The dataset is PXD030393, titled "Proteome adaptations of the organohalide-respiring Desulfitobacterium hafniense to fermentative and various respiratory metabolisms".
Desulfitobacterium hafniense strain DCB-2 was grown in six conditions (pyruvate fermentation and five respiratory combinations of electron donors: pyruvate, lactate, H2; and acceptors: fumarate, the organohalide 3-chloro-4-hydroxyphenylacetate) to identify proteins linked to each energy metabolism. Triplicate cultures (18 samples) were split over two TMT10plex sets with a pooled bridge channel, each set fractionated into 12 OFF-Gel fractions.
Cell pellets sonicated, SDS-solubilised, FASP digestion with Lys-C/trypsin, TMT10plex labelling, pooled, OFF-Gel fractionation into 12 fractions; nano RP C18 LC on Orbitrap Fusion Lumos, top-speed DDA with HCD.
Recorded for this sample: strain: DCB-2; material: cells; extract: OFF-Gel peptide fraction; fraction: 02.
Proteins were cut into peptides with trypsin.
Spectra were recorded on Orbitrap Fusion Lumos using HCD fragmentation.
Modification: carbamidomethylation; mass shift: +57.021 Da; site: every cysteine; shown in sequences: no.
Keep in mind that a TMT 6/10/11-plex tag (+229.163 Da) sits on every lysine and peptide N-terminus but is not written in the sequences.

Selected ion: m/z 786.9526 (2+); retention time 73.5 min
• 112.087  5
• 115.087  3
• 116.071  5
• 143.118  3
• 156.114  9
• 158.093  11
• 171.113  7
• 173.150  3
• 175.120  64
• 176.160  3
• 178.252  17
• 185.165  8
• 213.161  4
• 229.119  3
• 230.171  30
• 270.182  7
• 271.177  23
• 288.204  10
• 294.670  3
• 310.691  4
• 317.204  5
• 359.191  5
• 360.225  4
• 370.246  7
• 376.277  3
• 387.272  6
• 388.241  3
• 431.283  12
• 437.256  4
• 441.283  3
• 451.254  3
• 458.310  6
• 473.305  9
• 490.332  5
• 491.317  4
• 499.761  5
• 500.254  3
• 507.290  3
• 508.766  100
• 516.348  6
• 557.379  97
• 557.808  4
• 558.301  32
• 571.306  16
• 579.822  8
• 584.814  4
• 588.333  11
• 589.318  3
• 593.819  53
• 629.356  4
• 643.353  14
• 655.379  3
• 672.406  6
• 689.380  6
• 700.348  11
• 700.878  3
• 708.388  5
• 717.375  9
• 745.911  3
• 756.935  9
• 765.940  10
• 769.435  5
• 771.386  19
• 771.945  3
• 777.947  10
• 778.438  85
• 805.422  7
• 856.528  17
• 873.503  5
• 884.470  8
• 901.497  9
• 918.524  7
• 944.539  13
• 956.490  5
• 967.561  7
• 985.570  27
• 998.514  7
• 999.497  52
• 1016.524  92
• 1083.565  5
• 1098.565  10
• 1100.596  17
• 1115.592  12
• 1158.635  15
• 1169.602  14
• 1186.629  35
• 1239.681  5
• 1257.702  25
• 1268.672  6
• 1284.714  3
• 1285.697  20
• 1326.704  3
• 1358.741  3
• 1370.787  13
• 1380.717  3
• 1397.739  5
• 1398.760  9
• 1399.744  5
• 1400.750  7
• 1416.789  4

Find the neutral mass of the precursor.
1571.891 Da, i.e. (m/z − 1.00728) × 2.

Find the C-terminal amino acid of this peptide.
Arginine (R).

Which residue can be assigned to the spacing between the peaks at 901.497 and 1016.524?
Subtraction gives 115.027, which matches the residue mass of aspartate (D) (115.027).

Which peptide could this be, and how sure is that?
SRDEALDVAVIR
How sure: confident

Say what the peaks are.
m/z 112.087: Imm-R-NH3
m/z 143.118: int. VA-CO
m/z 158.093: y1-NH3
m/z 171.113: int. VA
m/z 175.120: y1
m/z 185.165: int. VI-CO
m/z 213.161: int. VI
m/z 229.119: int. LD
m/z 230.171: tag ion
m/z 270.182: int. VAV
m/z 271.177: y2-NH3
m/z 288.204: y2
m/z 317.204: b1
m/z 370.246: y3-NH3
m/z 387.272: y3
m/z 441.283: y4-NH3
m/z 451.254: b6++
m/z 458.310: y4
m/z 473.305: b2
m/z 499.761: b7-H2O++
m/z 500.254: b7-NH3++
m/z 508.766: b7++
m/z 557.379: y5
m/z 558.301: b8++
m/z 571.306: b3-NH3
m/z 584.814: b9-H2O++
m/z 588.333: b3
m/z 593.819: b9++
m/z 643.353: b10++
m/z 655.379: y6-NH3
m/z 672.406: y6
m/z 689.380: a4
m/z 700.348: b4-NH3
m/z 717.375: b4
m/z 771.386: b5-NH3
m/z 777.947: prec-H2O++
m/z 778.438: prec-NH3++
m/z 856.528: y8
m/z 873.503: a6
m/z 884.470: b6-NH3
m/z 901.497: b6
m/z 967.561: y9-H2O
m/z 985.570: y9
m/z 998.514: b7-H2O
m/z 999.497: b7-NH3
m/z 1016.524: b7
m/z 1083.565: y10-NH3
m/z 1098.565: b8-NH3
m/z 1100.596: y10
m/z 1115.592: b8
m/z 1158.635: a9
m/z 1169.602: b9-NH3
m/z 1186.629: b9
m/z 1239.681: y11-NH3
m/z 1257.702: a10
m/z 1268.672: b10-NH3
m/z 1285.697: b10

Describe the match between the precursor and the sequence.
Calc. m/z 786.9490, error +4.6 ppm.

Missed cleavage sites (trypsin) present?
1 missed, following R2.

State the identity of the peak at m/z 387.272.
m/z 387.272: y3, the last 3 residues (VIR), charge 1+.